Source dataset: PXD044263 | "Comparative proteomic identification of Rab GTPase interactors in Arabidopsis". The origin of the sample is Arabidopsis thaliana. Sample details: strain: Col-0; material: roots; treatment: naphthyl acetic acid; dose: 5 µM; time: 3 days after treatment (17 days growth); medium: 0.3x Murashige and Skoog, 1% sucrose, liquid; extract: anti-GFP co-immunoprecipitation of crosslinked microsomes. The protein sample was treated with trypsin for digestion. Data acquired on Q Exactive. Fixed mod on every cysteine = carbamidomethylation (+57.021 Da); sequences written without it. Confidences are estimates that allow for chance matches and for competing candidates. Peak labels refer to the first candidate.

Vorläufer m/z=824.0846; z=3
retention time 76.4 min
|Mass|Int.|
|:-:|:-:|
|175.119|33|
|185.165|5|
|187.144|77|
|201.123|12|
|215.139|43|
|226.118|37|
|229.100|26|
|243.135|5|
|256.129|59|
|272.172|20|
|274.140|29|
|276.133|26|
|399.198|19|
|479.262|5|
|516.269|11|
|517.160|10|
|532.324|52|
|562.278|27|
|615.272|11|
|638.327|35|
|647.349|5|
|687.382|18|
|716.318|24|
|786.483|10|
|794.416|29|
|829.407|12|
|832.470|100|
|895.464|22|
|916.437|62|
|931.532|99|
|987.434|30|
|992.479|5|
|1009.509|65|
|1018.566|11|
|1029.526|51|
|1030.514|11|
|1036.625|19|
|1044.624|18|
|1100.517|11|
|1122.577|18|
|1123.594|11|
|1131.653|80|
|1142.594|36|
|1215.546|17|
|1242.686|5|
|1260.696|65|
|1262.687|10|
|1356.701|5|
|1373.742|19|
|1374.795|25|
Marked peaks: y3 (399.198); y5 (615.272); y6 (716.318); y7 (829.407); y8 (916.437); y9 (1029.526); y10 (1142.594); y12 (1356.701); b2 (215.139); a2 (187.144)
Candidate: TLAENAGLDTQDVIISLTSEHDK, 90%
Calculated mass: 2469.2235 Da
Error: +3.4 ppm
Intensity explained: 24%
Bond coverage: 9 of 22
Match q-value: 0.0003
Measured neutral mass: 2469.232 Da
Order not shown by the fragments: T1-L2, A3-Q11, D12-V13, S19-E20, H21-K23